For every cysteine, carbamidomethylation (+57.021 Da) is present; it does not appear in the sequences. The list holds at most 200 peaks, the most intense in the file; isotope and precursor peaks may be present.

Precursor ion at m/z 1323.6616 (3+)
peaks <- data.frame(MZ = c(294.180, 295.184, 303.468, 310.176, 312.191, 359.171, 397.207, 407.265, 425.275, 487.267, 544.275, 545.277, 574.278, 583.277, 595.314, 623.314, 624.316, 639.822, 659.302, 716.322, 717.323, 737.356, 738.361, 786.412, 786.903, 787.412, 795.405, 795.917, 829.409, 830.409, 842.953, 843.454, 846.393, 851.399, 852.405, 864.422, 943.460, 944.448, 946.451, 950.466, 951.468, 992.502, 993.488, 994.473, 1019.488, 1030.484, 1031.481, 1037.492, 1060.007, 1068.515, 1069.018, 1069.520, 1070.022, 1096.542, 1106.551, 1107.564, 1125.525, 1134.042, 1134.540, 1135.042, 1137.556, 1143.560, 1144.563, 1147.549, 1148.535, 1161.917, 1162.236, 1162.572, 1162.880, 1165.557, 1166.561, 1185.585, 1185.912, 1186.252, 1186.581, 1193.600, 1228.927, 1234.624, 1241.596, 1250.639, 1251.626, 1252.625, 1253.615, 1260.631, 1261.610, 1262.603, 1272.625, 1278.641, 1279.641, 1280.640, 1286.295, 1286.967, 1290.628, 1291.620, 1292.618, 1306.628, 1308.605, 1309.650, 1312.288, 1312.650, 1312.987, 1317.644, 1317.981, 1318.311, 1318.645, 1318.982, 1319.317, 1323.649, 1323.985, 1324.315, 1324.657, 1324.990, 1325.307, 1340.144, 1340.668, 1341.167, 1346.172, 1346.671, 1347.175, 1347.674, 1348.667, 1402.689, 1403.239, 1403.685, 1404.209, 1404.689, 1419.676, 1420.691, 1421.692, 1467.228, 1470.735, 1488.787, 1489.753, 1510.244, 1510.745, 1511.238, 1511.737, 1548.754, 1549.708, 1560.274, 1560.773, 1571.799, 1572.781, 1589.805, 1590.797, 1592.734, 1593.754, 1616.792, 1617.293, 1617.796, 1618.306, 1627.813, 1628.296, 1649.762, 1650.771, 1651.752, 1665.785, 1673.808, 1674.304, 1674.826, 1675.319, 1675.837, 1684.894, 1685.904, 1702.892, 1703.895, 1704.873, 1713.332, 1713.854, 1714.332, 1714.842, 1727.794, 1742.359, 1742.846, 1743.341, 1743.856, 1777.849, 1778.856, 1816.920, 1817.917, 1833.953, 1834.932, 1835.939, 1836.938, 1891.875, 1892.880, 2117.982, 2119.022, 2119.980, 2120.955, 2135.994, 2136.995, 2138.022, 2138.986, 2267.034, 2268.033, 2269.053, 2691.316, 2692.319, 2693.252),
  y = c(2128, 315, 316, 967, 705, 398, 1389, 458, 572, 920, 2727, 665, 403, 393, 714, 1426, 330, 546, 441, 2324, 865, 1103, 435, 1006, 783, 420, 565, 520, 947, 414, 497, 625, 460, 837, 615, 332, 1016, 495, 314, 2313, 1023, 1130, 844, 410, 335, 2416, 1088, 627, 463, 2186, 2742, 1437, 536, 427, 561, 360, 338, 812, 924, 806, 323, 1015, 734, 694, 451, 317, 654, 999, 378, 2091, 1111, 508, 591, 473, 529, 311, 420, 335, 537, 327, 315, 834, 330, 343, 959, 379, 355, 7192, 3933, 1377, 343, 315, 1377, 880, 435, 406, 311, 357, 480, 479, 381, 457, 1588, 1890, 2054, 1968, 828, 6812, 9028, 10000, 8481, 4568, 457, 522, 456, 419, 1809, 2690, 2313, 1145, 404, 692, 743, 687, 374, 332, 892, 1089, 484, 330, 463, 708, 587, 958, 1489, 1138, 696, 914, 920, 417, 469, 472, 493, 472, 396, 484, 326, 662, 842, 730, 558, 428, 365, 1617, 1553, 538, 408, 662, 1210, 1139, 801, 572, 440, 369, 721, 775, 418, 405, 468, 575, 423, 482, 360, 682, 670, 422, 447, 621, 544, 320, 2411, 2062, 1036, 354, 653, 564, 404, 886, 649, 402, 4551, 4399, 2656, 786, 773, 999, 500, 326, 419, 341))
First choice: ITAEAHNNVSQLPLTLMPFNKTEEFLSNIGDFSYK, probability 99%
Theoretical neutral mass: 3967.9666 Da; Intensity explained: 77%; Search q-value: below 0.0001; Organism: Bacillus atrophaeus; Precursor neutral mass: 3967.963 Da; Order not fixed by the main ion series: I1-A5, P13-L14, P18-F19, T22-E23, Y34-K35
Annotation: {"310.176": "y2", "397.207": "y3", "544.275": "y4", "659.302": "y5", "716.322": "y6", "829.409": "y7", "943.460": "y8", "1030.484": "y9", "1143.560": "y10", "1290.628": "y11", "1419.676": "y12", "1649.762": "y14", "1777.849": "y15", "1891.875": "y16", "946.451": "y16^2+", "2135.994": "y18", "1068.515": "y18^2+", "2267.034": "y19", "1134.042": "y19^2+", "2691.316": "y23", "1346.172": "y23^2+", "1402.689": "y24^2+", "1510.244": "y26^2+", "1616.792": "y28^2+", "1673.808": "y29^2+", "1742.359": "y30^2+", "623.314": "b6", "737.356": "b7", "851.399": "b8", "950.466": "b9", "1037.492": "b10", "1165.557": "b11", "583.277": "b11^2+", "1278.641": "b12", "639.822": "b12^2+", "1488.787": "b14", "1589.805": "b15", "795.405": "b15^2+", "1702.892": "b16", "1833.953": "b17", "1096.542": "b20^2+", "1713.332": "b31^2+", "1272.625": "y11-H2O", "2117.982": "y18-H2O", "2119.022": "y18-NH3", "1060.007": "y18-NH3^2+", "1125.525": "y19-NH3^2+", "1019.488": "b10-H2O", "1147.549": "b11-H2O", "1148.535": "b11-NH3", "574.278": "b11-H2O^2+", "1260.631": "b12-H2O", "1261.610": "b12-NH3", "1470.735": "b14-H2O", "1571.799": "b15-H2O", "1572.781": "b15-NH3", "786.412": "b15-H2O^2+", "786.903": "b15-NH3^2+", "1684.894": "b16-H2O", "842.953": "b16-H2O^2+", "843.454": "b16-NH3^2+", "1816.920": "b17-NH3", "1704.873": "b31-NH3^2+", "595.314": "a6", "1137.556": "a11", "1250.639": "a12", "1317.644": "p-H2O^3+", "1317.981": "p-NH3^3+", "1323.649": "p^3+", "294.180": "int PLT-H2O", "312.191": "int PLT", "359.171": "int PFN", "425.275": "int LPLT", "487.267": "int PFNK", "295.184": "int PLT-H2O isotope", "545.277": "y4 isotope", "624.316": "b6 isotope", "717.323": "y6 isotope", "738.361": "b7 isotope", "830.409": "y7 isotope", "852.405": "b8 isotope", "951.468": "b9 isotope", "1031.481": "y9 isotope", "1069.018": "y18^2+ isotope", "1069.520": "y18^2+ 2nd isotope", "1070.022": "y18^2+ 3rd isotope", "1134.540": "y19^2+ isotope", "1135.042": "y19^2+ 2nd isotope", "1144.563": "y10 isotope", "1166.561": "b11 isotope", "1262.603": "b12-NH3 isotope", "1279.641": "b12 isotope", "1280.640": "b12 2nd isotope", "1318.311": "p-NH3^3+ isotope", "1318.645": "p-NH3^3+ 2nd isotope", "1318.982": "p-NH3^3+ 3rd isotope", "1323.985": "p^3+ isotope", "1324.315": "p^3+ 2nd isotope", "1324.657": "p^3+ 3rd isotope", "1346.671": "y23^2+ isotope", "1347.175": "y23^2+ 2nd isotope", "1347.674": "y23^2+ 3rd isotope", "1420.691": "y12 isotope", "1421.692": "y12 2nd isotope", "1510.745": "y26^2+ isotope", "1511.238": "y26^2+ 2nd isotope", "1511.737": "y26^2+ 3rd isotope", "1590.797": "b15 isotope", "1617.293": "y28^2+ isotope", "1617.796": "y28^2+ 2nd isotope", "1618.306": "y28^2+ 3rd isotope", "1650.771": "y14 isotope", "1674.304": "y29^2+ isotope", "1685.904": "b16-H2O isotope", "1703.895": "b16 isotope", "1778.856": "y15 isotope", "1817.917": "b17-NH3 isotope", "1892.880": "y16 isotope", "2136.995": "y18 isotope", "2268.033": "y19 isotope", "2269.053": "y19 2nd isotope", "2692.319": "y23 isotope"}

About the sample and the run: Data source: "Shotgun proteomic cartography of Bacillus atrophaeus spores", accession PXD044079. Species of origin: Bacillus atrophaeus ATCC 9372. Recorded for this sample: strain: ATCC 9372; material: spores; extract: SDS-PAGE single band, trypsin digest. Protein cleavage by trypsin. Spectra were acquired on Q Exactive HF.